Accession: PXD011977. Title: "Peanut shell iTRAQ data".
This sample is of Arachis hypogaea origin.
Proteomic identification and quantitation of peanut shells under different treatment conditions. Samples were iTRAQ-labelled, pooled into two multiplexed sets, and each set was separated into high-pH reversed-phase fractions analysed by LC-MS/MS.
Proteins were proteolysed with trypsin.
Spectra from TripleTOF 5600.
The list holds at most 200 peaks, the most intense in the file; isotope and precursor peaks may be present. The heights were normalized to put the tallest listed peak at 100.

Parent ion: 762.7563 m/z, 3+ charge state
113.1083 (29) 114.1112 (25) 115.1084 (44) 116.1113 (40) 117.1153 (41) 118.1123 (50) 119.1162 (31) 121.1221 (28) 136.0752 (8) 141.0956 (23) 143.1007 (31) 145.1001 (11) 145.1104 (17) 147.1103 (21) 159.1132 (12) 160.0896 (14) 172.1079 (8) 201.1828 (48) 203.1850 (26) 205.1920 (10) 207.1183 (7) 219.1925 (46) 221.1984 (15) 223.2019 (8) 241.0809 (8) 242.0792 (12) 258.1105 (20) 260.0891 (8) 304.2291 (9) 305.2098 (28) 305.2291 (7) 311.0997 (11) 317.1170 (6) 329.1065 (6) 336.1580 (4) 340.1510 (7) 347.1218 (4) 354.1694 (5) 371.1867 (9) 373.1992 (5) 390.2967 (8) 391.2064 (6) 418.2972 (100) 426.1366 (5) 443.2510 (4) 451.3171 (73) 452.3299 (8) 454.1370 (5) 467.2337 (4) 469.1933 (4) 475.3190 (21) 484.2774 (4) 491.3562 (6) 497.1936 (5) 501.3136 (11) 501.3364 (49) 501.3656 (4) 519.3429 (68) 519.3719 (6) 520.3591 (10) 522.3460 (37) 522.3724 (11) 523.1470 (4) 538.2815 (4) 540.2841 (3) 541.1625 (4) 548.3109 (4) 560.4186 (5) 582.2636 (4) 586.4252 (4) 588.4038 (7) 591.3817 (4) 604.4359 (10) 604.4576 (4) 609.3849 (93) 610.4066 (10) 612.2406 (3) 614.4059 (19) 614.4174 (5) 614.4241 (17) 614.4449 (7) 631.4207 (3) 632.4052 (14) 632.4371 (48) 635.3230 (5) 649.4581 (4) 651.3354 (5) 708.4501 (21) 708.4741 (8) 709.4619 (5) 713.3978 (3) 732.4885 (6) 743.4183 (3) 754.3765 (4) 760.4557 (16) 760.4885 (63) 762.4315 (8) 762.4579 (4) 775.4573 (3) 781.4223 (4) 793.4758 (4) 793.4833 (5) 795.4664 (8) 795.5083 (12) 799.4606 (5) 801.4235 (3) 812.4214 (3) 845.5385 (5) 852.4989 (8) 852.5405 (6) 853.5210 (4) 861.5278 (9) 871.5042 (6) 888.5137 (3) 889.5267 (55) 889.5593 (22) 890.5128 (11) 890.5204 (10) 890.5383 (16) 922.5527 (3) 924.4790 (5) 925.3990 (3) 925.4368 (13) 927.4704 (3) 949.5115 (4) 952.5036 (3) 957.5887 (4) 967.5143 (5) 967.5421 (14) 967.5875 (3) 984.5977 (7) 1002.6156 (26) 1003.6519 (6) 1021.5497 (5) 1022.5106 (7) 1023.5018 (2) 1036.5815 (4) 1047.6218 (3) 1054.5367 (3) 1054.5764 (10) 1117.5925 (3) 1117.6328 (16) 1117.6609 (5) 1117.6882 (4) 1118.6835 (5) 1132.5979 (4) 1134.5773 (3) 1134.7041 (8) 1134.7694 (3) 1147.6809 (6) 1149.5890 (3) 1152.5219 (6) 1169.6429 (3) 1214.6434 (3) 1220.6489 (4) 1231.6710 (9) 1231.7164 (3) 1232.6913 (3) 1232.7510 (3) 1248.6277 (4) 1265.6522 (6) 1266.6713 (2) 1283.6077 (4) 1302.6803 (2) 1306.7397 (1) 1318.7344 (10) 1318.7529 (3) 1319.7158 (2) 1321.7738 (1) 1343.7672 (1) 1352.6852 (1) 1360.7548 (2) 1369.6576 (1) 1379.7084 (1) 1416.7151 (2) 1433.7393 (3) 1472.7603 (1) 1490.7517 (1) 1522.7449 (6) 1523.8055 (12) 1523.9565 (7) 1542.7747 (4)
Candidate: (+304.21)-LTIQEIDNSN(+0.98)GSVSAK(+304.21) isolated at M+1 [90%]
Modified residues: an iTRAQ 8-plex tag on the N-terminus, deamidation on N10 and an iTRAQ 8-plex tag on K16
Theoretical neutral mass: 2284.2372 Da
Explained intensity: 53%
Bond coverage: 15 of 15
Residues whose order the peaks leave open: none
Assigned peaks: {"113.1083": "reporter", "114.1112": "reporter", "115.1084": "reporter", "116.1113": "reporter", "117.1153": "reporter", "118.1123": "reporter", "119.1162": "reporter", "121.1221": "reporter", "260.0891": "int. SN(+0.98)G", "305.2098": "cleaved tag", "347.1218": "int. SN(+0.98)GS", "390.2967": "a1+", "418.2972": "b1+", "451.3171": "y1+", "484.2774": "y7++", "491.3562": "a2+", "501.3364": "b2-H2O+", "519.3429": "b2+", "522.3460": "y2+", "591.3817": "y3-H2O+", "604.4359": "a3+", "609.3849": "y3+", "614.4174": "b3-H2O+", "632.4371": "b3+", "708.4501": "y4+", "732.4885": "a4+", "754.3765": "y12-H2O++", "760.4885": "b4+", "852.4989": "y6+", "861.5278": "a5+", "871.5042": "b5-H2O+", "889.5267": "b5+", "949.5115": "y7-H2O+", "967.5421": "y7+", "984.5977": "b6-H2O+", "1002.6156": "b6+", "1054.5764": "y8+", "1117.6328": "b7+", "1214.6434": "b8-NH3+", "1231.6710": "b8+", "1265.6522": "y10-H2O+", "1318.7344": "b9+", "1379.7084": "y11-NH3+", "1416.7151": "b10-NH3+", "1433.7393": "b10+", "1472.7603": "b11-H2O+", "1490.7517": "b11+"}